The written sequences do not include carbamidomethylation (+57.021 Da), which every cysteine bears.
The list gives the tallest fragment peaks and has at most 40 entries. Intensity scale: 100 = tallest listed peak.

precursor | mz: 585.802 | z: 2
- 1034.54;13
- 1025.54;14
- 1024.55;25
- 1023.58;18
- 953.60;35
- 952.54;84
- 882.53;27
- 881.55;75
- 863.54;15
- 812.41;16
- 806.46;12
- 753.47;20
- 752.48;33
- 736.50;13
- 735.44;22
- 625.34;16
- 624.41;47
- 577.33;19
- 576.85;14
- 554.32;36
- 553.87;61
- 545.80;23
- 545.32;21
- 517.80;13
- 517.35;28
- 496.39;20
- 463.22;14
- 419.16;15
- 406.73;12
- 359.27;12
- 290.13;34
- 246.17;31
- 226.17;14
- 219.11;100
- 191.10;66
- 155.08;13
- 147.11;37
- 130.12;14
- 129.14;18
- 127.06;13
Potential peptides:
  M[Oxidation]AAEQGAHIVK: 99%
Modifications: oxidation on M1; Formula: C49H83N15O16S; Explained intensity: 75%; Species: Nitrosopumilus maritimus; Observed mass: 1169.589 Da; Order taken from the database: G6-A7
Identified fragments:
y1-H2O 129.14
y1 147.11
a2 191.10
b2 219.11
y2 246.17
b3 290.13
y3 359.27
b8(2+) 406.73
b4 419.16
b9(2+) 463.22
y4 496.39
precursor-H2O(2+) 576.85
y6 624.41
y6 M+1 625.34
y7-NH3 735.44
y7-NH3 M+1 736.50
y7 752.48
y7 M+1 753.47
b8 812.41
y8-H2O 863.54
y8 881.55
y8 M+1 882.53
y9 952.54
y9 M+1 953.60
y10 1023.58
b10 1024.55
b10 M+1 1025.54

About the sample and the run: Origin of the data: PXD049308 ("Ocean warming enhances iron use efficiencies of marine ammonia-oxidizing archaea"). The sample material stems from Nitrosopumilus maritimus SCM1. The sample: strain: SCM1; material: whole cells; medium: trace metal clean medium with 1 mM ammonia. Proteins were cut into peptides with trypsin. These spectra were measured on Orbitrap Fusion. Fragments were measured at unit resolution, so match them within 0.5 m/z.